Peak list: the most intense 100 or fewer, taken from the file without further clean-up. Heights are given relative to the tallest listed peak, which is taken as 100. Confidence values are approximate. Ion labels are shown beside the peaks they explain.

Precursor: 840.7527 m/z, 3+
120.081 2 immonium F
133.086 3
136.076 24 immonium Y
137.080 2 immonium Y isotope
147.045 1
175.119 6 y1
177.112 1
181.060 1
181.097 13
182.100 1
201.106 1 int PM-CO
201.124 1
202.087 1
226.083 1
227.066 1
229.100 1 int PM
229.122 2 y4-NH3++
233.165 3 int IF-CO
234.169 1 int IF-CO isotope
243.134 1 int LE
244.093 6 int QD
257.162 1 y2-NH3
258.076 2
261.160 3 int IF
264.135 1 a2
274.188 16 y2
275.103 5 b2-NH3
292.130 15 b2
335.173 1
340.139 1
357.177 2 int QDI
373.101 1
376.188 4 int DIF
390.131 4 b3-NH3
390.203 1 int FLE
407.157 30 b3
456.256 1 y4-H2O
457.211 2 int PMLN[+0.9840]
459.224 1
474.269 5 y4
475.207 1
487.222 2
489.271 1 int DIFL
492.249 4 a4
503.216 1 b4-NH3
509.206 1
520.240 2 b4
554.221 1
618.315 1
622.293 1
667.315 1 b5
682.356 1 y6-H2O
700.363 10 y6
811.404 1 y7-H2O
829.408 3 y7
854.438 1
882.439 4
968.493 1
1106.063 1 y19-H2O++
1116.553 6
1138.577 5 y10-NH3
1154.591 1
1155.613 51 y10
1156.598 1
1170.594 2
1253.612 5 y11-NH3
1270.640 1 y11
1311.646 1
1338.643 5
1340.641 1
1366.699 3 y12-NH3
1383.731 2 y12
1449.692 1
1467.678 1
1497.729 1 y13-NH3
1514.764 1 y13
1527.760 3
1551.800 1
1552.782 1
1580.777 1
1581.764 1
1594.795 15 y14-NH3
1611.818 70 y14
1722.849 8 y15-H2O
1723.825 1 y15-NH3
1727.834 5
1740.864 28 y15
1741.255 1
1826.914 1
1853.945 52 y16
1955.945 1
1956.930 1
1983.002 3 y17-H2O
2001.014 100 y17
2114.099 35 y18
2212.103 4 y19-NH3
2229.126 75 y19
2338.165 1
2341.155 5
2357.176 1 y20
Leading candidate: YQDIFLEPMLN[+0.9840]GLREPEAEVR (98%)
Modified residues: deamidation on N11
Chemical formula: C112H174N28O36S
Calculated mass: 2519.2366 Da
Precursor error: -0.1 ppm
Intensity explained: 88%
Order taken from the database: G12-R14, P16-E17, A18-E19

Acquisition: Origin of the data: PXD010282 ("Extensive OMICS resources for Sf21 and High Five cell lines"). Species in the dataset: Spodoptera frugiperda and Trichoplusia ni. Experimental condition: strain: High Five; material: cells; extract: tryptic peptides, high pH reversed-phase prefractionated; method: MaxQuant Andromeda peak list, HCD FTMS. Protease: trypsin. The peak lists were processed by MaxQuant, which moves fragments of known charge to their 1+ m/z.